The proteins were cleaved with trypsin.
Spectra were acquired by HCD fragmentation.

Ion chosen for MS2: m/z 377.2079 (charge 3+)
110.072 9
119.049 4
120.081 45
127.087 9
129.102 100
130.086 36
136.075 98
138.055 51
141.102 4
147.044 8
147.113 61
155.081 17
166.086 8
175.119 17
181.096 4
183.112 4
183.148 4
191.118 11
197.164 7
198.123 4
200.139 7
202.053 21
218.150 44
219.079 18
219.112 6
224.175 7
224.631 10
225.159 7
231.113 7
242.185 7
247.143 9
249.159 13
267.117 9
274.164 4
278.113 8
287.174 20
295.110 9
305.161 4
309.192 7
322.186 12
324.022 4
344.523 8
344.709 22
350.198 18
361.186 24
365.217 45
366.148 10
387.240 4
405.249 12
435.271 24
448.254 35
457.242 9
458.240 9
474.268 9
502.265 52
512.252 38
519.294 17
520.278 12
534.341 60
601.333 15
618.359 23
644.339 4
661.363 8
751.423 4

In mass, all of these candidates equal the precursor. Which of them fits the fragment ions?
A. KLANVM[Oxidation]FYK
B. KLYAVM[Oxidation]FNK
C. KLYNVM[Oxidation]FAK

Answer: C
A count of matched b and y ions gives 3 for A, 3 for B and 9 for C.

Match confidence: 99%
Annotated peaks: [(129.102, "y1-H2O"), (136.075, "imm Y"), (147.113, "y1"), (502.265, "b4-NH3"), (365.217, "y3"), (120.081, "imm F"), (218.150, "y2"), (512.252, "y4"), (130.086, "y1-NH3"), (448.254, "y4-CH4SO"), (618.359, "b5"), (519.294, "b4"), (601.333, "b5-NH3"), (405.249, "b3"), (191.118, "internal-FA-CO"), (366.148, "internal-M[Oxidation]FA"), (267.117, "internal-M[Oxidation]F-CO"), (295.110, "internal-M[Oxidation]F"), (661.363, "y6-CH4SO"), (278.113, "internal-YN"), (242.185, "b2"), (200.139, "y2-H2O"), (224.175, "b2-H2O"), (225.159, "b2-NH3"), (219.112, "internal-FA"), (183.112, "y3++"), (387.240, "b3-H2O")]